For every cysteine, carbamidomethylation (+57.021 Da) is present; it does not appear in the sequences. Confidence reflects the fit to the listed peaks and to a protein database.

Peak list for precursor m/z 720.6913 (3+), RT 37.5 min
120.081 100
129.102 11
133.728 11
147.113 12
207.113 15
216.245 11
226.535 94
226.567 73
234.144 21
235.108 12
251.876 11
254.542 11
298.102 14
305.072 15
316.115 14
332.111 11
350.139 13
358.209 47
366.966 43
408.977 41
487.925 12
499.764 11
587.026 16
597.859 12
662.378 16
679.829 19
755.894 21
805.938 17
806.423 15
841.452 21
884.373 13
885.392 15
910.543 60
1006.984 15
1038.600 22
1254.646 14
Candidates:
1. FSDEATGEEGVQPVRVTPGGK (confidence 99%)
Modified residues: none | Mass error: +1.2 ppm | Backbone bonds with an ion: 11 of 20 | Protein match: Ribophorin II (FOMPIDRAFT_1030401, S8FGL5) | Residues: 79-99 | Observed mass: 2159.052 Da | Residues the ladder does not order: T6-E8, G10-V11, P13-T17, P18-G20
Fragment annotation:
120.081 100 imm F
129.102 11 y1-H2O
133.728 11 n/a
147.113 12 y1
207.113 15 a2
216.245 11 n/a
226.535 94 n/a
226.567 73 n/a
234.144 21 n/a
235.108 12 b2
251.876 11 n/a
254.542 11 n/a
298.102 14 DEA-H2O internal
305.072 15 n/a
316.115 14 DEA internal
332.111 11 SDE internal
350.139 13 b3
358.209 47 y4
366.966 43 n/a
408.977 41 n/a
487.925 12 n/a
499.764 11 n/a
587.026 16 n/a
597.859 12 y12(2+)
662.378 16 y13(2+)
679.829 19 n/a
755.894 21 n/a
805.938 17 y16(2+)
806.423 15 n/a
841.452 21 y17(2+)
884.373 13 n/a
885.392 15 n/a
910.543 60 y9
1006.984 15 y20(2+)
1038.600 22 y10
1254.646 14 n/a

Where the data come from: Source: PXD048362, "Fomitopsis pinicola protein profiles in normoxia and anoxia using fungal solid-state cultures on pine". The biological material was derived from Fomitopsis pinicola. The peptides come from proteins digested with trypsin. The instrument used was Orbitrap Exploris 480.